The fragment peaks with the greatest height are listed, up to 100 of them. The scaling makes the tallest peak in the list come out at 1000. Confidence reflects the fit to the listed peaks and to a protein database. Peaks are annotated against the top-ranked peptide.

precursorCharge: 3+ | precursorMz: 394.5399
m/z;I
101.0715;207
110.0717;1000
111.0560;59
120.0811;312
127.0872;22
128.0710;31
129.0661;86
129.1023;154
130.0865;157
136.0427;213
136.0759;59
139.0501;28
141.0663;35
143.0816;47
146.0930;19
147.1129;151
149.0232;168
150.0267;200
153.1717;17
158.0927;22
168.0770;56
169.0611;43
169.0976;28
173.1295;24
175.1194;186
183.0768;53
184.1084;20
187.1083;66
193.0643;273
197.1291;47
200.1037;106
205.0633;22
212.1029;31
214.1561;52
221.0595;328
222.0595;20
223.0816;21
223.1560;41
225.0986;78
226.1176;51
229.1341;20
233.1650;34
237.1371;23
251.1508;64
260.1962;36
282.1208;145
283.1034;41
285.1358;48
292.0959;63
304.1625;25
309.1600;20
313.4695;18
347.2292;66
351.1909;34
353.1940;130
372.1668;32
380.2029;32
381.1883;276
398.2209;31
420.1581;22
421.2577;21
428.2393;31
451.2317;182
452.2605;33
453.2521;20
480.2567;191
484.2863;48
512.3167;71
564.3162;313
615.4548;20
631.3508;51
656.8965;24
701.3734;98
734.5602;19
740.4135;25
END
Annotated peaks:
175.12	y1 +R
304.16	y2 +E
451.23	y3 +F
226.12	y3^2
564.32	y4 +L
701.37	y5 +H
351.19	y5^2
169.06	b2 +(-17.03)-QG
283.10	b3 +N
158.09	y1-NH3
141.07	a2
398.22	int(HLF)
101.07	Imm-Q
110.07	Imm-H
120.08	Imm-F
Call: (-17.03)-QGNVVHLFER
ID confidence: 99%
Modified residues: cyclisation to pyroglutamate on the N-terminus | Chemical formula: C53H80N16O15 | Neutral mass: 1180.598 Da | Order not fixed by the main ion series: Q1-G2

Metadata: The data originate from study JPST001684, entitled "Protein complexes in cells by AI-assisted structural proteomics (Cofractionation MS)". The biological material was derived from Bacillus subtilis subsp. subtilis str. 168. Sample conditions: strain: 168. The protease here was trypsin. Run on Q Exactive.